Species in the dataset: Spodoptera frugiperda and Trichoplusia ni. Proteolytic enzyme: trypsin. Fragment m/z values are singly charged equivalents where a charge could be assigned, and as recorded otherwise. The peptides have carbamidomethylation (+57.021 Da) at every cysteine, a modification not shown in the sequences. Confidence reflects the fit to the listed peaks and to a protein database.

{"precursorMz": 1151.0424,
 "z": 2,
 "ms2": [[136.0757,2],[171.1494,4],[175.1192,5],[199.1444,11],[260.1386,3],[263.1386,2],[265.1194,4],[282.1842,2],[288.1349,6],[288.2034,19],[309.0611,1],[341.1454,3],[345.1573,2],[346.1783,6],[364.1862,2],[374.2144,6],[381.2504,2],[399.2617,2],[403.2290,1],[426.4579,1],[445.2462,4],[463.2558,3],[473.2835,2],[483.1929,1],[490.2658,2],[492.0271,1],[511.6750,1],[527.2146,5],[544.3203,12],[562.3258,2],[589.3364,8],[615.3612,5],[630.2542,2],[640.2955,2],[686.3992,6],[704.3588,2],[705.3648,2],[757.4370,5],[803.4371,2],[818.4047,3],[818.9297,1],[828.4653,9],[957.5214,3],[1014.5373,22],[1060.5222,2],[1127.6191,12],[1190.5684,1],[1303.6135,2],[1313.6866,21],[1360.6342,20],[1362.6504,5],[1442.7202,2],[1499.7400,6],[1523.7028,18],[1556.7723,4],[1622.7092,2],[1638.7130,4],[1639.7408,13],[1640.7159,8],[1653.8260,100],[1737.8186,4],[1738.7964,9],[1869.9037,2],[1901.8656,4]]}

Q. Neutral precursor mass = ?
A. The m/z less the proton mass (1.00728), all multiplied by 2, is 2300.070 Da.

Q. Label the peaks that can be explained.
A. 175.12 y1 | 260.14 a2 | 288.13 b2 | 341.15 internal-EPGG | 345.16 b3 | 374.21 y3 | 473.28 y4 | 527.21 internal-PGGEGE | 544.32 y5 | 615.36 y6 | 630.25 b6-H2O | 686.40 y7 | 757.44 y8 | 818.40 y18-H2O^2 | 828.47 y9 | 957.52 y10 | 1014.54 y11 | 1127.62 y12 | 1313.69 y14 | 1442.72 y15 | 1499.74 y16 | 1556.77 y17 | 1653.83 y18 | 1869.90 y20

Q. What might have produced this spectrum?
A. TWGSSEPGGEGELGEAAAAAVQAR
Probability correct: 99%
Other candidates: none

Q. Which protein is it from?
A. Nuclear pore complex protein Nup160 (LOC113501404, A0A7E5WC87, Trichoplusia ni), residues 439 to 462.

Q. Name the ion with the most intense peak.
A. m/z 1653.8260 represents y18, namely the last 18 residues (PGGEGELGEAAAAAVQAR), charge 1+.

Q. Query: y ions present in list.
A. y1, y3, y4, y5, y6, y7, y8, y9, y10, y11, y12, y14, y15, y16, y17, y18 and y20.

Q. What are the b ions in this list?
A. b2 and b3.